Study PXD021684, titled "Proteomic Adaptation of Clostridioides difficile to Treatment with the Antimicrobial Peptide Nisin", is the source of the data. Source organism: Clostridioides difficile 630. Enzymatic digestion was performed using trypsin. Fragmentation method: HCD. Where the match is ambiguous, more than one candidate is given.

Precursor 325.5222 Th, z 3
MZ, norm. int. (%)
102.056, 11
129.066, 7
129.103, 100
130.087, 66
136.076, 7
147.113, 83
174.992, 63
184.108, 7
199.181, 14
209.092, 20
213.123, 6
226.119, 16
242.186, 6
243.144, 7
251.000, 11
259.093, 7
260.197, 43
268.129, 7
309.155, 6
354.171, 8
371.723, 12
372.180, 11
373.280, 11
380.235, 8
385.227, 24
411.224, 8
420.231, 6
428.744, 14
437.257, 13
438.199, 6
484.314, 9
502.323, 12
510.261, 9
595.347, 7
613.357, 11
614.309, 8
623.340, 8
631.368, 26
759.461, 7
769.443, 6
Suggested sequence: TNKEELLK - 0.99
Backbone bonds with an ion: 7 of 7; Protein: PTS system, beta-glucoside-specific IIABC component, bglF5 (bglF5, Q184X5); Residues: 40-47; Protein's organism: Clostridioides difficile; Measured neutral mass: 973.545 Da
Fragment assignments: 147.11 = y(1), 260.20 = y(2), 373.28 = y(3), 502.32 = y(4), 631.37 = y(5), 759.46 = y(6), 380.24 = y(6)^2, 437.26 = y(7)^2, 129.10 = y(1)-18, 130.09 = y(1)-17, 242.19 = y(2)-18, 484.31 = y(4)-18, 613.36 = y(5)-18, 371.72 = y(6)-17^2, 428.74 = y(7)-17^2, 243.14 = NK internal, 259.09 = EE internal, 372.18 = EEL internal, 102.06 = immonium E